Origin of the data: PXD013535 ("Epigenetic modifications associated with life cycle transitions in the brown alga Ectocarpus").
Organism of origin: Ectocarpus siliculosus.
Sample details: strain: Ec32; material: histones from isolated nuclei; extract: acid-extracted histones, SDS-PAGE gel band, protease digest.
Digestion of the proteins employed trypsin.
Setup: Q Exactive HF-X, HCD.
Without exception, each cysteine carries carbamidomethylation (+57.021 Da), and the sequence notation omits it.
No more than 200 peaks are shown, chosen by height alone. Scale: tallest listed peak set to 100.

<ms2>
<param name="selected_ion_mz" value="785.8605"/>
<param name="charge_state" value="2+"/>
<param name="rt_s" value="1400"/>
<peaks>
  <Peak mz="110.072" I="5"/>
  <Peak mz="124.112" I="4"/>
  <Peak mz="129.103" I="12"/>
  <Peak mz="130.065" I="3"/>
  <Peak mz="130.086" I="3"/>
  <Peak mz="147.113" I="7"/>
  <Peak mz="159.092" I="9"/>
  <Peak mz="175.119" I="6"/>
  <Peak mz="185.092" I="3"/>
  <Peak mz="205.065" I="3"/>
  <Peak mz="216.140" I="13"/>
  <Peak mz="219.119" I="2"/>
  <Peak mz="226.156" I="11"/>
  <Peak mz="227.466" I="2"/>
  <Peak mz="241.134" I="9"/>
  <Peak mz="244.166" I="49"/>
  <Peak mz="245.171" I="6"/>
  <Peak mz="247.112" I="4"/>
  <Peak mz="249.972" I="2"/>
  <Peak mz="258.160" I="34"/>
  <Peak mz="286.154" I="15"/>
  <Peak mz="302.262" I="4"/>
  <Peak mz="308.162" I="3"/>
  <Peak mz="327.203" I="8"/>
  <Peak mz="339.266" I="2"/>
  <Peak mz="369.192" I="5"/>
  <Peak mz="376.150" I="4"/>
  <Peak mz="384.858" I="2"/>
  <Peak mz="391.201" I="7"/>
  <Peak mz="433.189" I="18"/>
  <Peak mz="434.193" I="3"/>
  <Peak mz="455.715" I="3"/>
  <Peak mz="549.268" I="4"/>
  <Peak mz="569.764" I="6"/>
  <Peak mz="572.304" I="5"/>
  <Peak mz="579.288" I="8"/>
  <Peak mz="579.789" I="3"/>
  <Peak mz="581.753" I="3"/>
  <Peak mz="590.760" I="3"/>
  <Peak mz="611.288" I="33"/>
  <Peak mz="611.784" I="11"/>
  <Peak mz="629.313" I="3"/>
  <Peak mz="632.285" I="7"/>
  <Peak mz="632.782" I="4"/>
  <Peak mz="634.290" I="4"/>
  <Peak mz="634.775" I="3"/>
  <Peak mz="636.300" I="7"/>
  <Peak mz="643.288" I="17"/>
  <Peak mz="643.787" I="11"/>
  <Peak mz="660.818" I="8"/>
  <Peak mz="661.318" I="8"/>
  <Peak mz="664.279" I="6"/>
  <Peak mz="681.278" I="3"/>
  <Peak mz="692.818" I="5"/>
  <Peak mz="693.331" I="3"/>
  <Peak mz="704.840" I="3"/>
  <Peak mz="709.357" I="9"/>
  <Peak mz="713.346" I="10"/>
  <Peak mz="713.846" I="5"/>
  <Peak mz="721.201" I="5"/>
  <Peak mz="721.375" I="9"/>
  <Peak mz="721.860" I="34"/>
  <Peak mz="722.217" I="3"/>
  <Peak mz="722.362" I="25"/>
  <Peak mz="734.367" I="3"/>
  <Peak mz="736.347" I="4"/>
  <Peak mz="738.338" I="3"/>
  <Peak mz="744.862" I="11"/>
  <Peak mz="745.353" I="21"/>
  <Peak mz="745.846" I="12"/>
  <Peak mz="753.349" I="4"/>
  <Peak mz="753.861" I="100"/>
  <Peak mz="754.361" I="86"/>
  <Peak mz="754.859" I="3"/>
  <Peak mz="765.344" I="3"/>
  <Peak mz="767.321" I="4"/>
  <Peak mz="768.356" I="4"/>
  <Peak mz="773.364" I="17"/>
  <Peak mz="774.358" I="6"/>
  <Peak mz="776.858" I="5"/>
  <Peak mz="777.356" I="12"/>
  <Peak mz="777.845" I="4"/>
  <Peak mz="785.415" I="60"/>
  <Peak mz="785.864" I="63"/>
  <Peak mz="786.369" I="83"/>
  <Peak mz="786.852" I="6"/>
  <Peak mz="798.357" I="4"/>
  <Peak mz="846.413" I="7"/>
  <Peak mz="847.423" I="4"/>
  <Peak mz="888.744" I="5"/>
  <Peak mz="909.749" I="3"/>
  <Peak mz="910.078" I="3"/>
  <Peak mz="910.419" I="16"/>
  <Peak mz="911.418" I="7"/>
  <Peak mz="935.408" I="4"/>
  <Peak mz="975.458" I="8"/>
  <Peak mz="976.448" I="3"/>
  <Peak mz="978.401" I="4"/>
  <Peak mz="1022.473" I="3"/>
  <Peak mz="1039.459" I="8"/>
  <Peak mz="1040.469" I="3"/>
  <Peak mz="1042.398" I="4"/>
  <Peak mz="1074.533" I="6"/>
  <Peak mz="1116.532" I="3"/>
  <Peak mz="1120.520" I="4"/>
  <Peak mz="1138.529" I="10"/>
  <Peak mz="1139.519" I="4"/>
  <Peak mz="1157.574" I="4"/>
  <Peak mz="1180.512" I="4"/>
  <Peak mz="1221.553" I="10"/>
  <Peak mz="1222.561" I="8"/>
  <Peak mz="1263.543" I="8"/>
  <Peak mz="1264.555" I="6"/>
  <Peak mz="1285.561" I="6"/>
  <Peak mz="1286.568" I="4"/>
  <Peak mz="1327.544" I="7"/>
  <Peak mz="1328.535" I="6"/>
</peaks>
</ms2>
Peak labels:
| m/z | ion |
|---|---|
| 147.113 | y1 +K |
| 244.166 | y2 +P |
| 391.201 | y3 +M[+15.9949] |
| 549.268 | y5 +SA |
| 636.300 | y6 +S |
| 773.364 | y7 +H |
| 910.419 | y8 +H |
| 455.715 | y8^2 |
| 1039.459 | y9 +E |
| 1138.529 | y10 +V |
| 569.764 | y10^2 |
| 1285.561 | y11 +M[+15.9949] |
| 643.288 | y11^2 |
| 692.818 | y12^2 +V |
| 286.154 | b2 +WV |
| 433.189 | b3 +M[+15.9949] |
| 798.357 | b6 +VEH |
| 935.408 | b7 +H |
| 1180.512 | b10 +SSA |
| 590.760 | b10^2 |
| 1327.544 | b11 +M[+15.9949] |
| 664.279 | b11^2 |
| 129.103 | y1-18 |
| 130.086 | y1-17 |
| 226.156 | y2-18 |
| 327.203 | y3-64 |
| 572.304 | y6-64 |
| 709.357 | y7-64 |
| 975.458 | y9-64 |
| 1074.533 | y10-64 |
| 1120.520 | y10-18 |
| 611.288 | y11-64^2 |
| 634.775 | y11-17^2 |
| 660.818 | y12-64^2 |
| 369.192 | b3-64 |
| 581.753 | b10-18^2 |
| 258.160 | a2 |
| 753.861 | p-64^2 |
| 776.858 | p-18^2 |
| 376.150 | M[+15.9949]VE internal |
| 110.072 | immonium H |
| 159.092 | immonium W |
| 245.171 | y2+i |
| 434.193 | b3+i |
| 643.787 | y11^2+i |
| 661.318 | y12-64^2+i |
| 754.361 | p-64^2+i |
| 754.859 | p-64^2+2i |
| 911.418 | y8+i |
| 1040.469 | y9+i |
| 1286.568 | y11+i |
Potential peptides:
1. WVM[+15.9949]VEHHSSAM[+15.9949]PK, probability 0.99
Calculated mass: 1569.7068 Da | Error: -0.2 ppm | Cleavages seen: 11 of 12 | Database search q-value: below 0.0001 | Measured neutral mass: 1569.706 Da | Order not shown by the fragments: S9-A10